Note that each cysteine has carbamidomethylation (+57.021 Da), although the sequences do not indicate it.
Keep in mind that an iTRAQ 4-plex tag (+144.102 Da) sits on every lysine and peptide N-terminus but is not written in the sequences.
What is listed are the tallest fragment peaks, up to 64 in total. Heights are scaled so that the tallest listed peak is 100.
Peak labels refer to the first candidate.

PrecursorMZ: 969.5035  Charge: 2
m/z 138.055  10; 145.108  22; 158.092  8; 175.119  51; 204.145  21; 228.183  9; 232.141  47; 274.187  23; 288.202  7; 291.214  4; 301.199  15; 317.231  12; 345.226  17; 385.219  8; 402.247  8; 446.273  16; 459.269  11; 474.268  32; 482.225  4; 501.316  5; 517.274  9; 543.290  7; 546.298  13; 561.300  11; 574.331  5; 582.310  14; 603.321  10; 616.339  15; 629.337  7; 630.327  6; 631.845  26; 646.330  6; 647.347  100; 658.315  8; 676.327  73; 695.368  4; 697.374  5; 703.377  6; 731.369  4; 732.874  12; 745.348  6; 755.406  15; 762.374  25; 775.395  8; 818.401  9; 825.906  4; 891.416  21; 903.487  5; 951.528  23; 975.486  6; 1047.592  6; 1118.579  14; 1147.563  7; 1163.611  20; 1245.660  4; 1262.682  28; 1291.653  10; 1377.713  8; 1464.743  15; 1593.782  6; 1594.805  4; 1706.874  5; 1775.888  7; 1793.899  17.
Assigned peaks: 145.11 -> cleaved tag; 158.09 -> y(1)-NH3; 175.12 -> y(1); 204.15 -> a(1); 232.14 -> b(1); 288.20 -> y(2); 317.23 -> a(2); 345.23 -> b(2); 385.22 -> y(3)-NH3; 402.25 -> y(3); 446.27 -> a(3); 459.27 -> y(4); 474.27 -> b(3); 501.32 -> int(VKE); 517.27 -> int(KED); 543.29 -> b(4)-H2O; 546.30 -> y(5); 561.30 -> b(4); 574.33 -> int(SDVK); 582.31 -> y(9)(2+); 616.34 -> int(DVKE); 629.34 -> y(6)-H2O; 631.85 -> y(10)(2+); 646.33 -> b(9)(2+); 647.35 -> y(6); 658.32 -> b(5)-H2O; 676.33 -> b(5); 731.37 -> b(11)-H2O(2+); 732.87 -> y(12)(2+); 745.35 -> y(7)-NH3; 762.37 -> y(7); 775.40 -> b(6); 825.91 -> b(13)(2+); 891.42 -> y(8); 1047.59 -> b(7); 1163.61 -> y(9); 1245.66 -> y(10)-NH3; 1262.68 -> y(10); 1291.65 -> b(9); 1377.71 -> y(11); 1464.74 -> y(12); 1593.78 -> y(13); 1706.87 -> y(14)
Proposed peptide: SLESDVKEDTSGNLR
Match confidence: 99%
Modifications: only the fixed ones
Protein match: Annexin A13 (Anxa13, Q99JG3)
Position in protein: 136-150
Organism: Mus musculus
Order not shown by the fragments: none

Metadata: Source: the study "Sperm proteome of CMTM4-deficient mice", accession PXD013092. In terms of species, the sample is from Mus musculus. The sample: material: sperm; itraq mix: Cmtm4 knockout and wild type. Protein digestion was performed with trypsin. Tandem mass spectra were obtained on Q Exactive.